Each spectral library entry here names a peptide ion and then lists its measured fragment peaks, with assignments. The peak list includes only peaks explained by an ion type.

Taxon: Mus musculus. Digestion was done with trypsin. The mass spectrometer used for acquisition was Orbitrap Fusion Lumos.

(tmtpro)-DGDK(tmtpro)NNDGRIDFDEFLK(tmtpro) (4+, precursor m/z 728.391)
2071.03: 3508 "b13"
1808.94: 3350 "b11"
1543.84: 6350 "y10"
1036.03: 3214 "b13^2"
840.51: 3699 "y4"
734.03: 2248 "b14^3"
711.47: 2211 "y3"
684.35: 3466 "b7^2"
592.29: 2768 "b3"
564.40: 2983 "y2"
451.32: 9999 "y1"
420.24: 3851 "b1"
305.22: 2902 "cleaved tag"
Match confidence: 99%

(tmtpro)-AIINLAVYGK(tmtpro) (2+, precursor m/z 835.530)
1294.80: 711 "y9"
1181.72: 1532 "y8"
1162.72: 1511 "b8"
1068.64: 2263 "y7"
999.65: 4323 "b7"
971.66: 376 "a7"
954.59: 1488 "y6"
900.58: 7270 "b6"
883.55: 387 "b6-17"
841.51: 3569 "y5"
829.55: 5541 "b5"
801.55: 897 "a5"
770.47: 3440 "y4"
716.46: 6474 "b4"
688.47: 498 "a4"
671.40: 7240 "y3"
602.42: 4760 "b3"
574.42: 594 "a3"
508.34: 5703 "y2"
489.34: 8158 "b2"
461.34: 1376 "a2"
451.32: 2452 "y1"
412.26: 432 "internal INLA"
376.25: 9999 "b1"
348.26: 1750 "a1"
341.22: 603 "internal IIN"
305.21: 2695 "cleaved tag"
299.17: 584 "internal NLA"
228.13: 604 "internal IN"
Match confidence: 99%